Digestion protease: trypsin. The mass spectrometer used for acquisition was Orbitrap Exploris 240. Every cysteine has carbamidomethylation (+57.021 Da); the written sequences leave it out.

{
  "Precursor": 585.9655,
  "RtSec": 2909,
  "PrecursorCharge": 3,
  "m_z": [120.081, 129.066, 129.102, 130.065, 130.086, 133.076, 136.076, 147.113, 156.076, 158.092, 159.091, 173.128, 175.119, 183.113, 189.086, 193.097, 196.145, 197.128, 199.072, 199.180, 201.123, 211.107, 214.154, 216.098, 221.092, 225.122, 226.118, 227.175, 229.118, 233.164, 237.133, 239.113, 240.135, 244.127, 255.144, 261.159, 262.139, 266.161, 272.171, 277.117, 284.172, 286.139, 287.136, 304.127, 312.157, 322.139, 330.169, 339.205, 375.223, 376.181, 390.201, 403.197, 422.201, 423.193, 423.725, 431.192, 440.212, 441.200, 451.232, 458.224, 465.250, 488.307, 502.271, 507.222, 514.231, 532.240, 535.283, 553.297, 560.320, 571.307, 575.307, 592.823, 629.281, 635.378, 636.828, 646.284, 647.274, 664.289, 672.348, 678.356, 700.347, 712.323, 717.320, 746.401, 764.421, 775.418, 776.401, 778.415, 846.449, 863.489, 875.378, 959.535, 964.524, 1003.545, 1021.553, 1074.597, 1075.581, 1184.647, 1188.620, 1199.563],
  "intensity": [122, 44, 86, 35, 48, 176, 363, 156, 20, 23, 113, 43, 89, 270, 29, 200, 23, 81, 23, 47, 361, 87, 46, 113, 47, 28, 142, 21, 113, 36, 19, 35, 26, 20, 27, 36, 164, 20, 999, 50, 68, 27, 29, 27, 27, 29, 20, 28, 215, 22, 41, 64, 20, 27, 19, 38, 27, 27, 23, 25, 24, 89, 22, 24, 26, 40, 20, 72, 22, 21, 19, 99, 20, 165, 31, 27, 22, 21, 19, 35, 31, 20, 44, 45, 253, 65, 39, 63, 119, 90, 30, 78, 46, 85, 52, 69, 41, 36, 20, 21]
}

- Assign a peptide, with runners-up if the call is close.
  EVGYTNAGTVEFILDK
Probability: 99%

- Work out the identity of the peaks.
  120.08 → immonium F
129.07 → int AG
129.10 → y1-H2O
130.09 → y1-NH3
136.08 → immonium Y
147.11 → y1
193.10 → int GY-CO
199.18 → int IL-CO
201.12 → a2
211.11 → b2-H2O
216.10 → int TN
221.09 → int GY
227.18 → int IL
229.12 → b2
233.16 → int FI-CO
244.13 → y2-H2O
261.16 → int FI
262.14 → y2
277.12 → int EF
286.14 → b3
287.14 → int TNA
304.13 → int GYT-H2O
322.14 → int GYT
375.22 → y3
390.20 → int EFI
431.19 → b4-H2O
488.31 → y4
502.27 → y9-H2O(2+)
532.24 → b5-H2O
635.38 → y5
646.28 → b6-H2O
647.27 → b6-NH3
664.29 → b6
717.32 → b7-H2O
746.40 → y6-H2O
764.42 → y6
846.45 → y7-NH3
863.49 → y7
875.38 → b9-H2O
964.52 → y8
1003.55 → y9-H2O
1021.55 → y9
1074.60 → y10-H2O
1075.58 → y10-NH3
1188.62 → y11-H2O

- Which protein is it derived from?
  Biotin carboxylase (lpg2664, Q5ZS55, Legionella pneumophila), residues 264 to 279.